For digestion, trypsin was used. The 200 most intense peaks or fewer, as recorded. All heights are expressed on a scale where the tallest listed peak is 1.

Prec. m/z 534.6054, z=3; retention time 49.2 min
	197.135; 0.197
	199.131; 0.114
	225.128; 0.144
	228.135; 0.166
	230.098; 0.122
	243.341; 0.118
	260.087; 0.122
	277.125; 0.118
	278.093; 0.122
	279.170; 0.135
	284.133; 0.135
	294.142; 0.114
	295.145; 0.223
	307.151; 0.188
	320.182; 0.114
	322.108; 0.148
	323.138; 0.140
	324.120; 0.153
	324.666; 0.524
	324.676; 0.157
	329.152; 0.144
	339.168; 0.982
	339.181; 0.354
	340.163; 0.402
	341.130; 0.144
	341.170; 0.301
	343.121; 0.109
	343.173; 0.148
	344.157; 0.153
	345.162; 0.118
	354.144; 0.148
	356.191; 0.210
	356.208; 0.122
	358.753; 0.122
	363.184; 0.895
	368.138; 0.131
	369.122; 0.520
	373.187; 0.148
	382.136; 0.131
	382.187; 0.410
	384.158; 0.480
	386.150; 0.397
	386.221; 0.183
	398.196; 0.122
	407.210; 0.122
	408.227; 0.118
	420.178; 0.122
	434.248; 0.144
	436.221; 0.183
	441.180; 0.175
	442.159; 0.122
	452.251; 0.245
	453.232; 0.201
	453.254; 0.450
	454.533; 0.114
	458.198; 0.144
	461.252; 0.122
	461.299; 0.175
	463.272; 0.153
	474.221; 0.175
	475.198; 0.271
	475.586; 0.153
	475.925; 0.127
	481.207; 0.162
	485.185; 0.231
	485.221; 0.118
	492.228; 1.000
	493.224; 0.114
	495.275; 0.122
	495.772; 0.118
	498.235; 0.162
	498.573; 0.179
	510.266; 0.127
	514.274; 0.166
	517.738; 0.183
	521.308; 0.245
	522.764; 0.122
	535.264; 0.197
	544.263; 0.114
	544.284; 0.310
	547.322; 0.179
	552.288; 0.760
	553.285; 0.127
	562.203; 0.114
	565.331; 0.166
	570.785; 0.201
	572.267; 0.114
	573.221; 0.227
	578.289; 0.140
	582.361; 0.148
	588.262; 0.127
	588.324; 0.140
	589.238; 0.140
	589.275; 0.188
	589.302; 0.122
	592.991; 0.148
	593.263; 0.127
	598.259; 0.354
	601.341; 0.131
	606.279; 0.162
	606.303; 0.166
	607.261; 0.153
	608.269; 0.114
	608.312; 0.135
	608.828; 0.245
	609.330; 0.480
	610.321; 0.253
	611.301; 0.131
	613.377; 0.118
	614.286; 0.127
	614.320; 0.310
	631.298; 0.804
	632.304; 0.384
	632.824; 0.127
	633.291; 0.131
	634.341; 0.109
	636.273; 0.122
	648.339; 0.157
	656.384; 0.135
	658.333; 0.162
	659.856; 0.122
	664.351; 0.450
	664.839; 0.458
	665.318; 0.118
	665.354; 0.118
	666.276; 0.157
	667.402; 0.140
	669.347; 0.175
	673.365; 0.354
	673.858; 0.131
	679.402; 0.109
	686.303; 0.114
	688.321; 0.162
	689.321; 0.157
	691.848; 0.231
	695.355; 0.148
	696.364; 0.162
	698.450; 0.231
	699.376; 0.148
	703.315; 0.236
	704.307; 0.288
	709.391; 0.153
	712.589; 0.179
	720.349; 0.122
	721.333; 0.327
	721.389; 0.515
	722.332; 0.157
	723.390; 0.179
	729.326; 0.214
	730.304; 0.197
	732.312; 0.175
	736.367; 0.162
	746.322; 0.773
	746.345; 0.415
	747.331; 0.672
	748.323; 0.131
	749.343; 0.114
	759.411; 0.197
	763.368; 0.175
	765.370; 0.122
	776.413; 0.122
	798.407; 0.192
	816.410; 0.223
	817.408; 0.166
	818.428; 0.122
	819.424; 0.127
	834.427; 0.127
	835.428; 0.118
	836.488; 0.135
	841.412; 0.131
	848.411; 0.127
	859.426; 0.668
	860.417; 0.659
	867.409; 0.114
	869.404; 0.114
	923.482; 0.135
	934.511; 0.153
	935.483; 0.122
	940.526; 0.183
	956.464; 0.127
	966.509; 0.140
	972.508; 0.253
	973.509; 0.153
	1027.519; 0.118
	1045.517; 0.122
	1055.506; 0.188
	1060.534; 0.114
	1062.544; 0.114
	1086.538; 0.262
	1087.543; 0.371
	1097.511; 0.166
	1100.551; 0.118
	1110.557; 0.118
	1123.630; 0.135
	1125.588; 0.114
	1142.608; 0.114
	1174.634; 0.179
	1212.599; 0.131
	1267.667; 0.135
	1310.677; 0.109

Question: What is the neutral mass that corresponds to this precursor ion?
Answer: That works out to 1600.794 Da: (m/z − 1.00728) × 3.

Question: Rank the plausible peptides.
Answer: C[+57.0215]PQINLIDREGMR (confidence 99%)

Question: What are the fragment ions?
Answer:
230.098  a2
324.666  y5++
343.173  internal REG
363.184  y3
368.138  b3-H2O
369.122  b3-NH3
382.187  y6++
386.150  b3
474.221  y4-H2O
475.198  y4-NH3
492.228  y4
495.275  y8++
495.772  y8++ M+1
552.288  y9++
608.828  y10++
611.301  b10-H2O++
631.298  y5-NH3
632.304  y5-NH3 M+1
648.339  y5
664.351  y11-NH3++
721.389  y12++
746.322  y6-NH3
747.331  y6-NH3 M+1
763.368  y6
859.426  y7-NH3
972.508  y8-NH3
973.509  y8-NH3 M+1
1086.538  y9-NH3

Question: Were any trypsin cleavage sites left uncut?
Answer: Yes; the enzyme missed 1, after R9.

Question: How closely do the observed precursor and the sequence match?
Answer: We calculate m/z 534.6011, so the error is +8.1 ppm.

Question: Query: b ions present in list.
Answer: b3.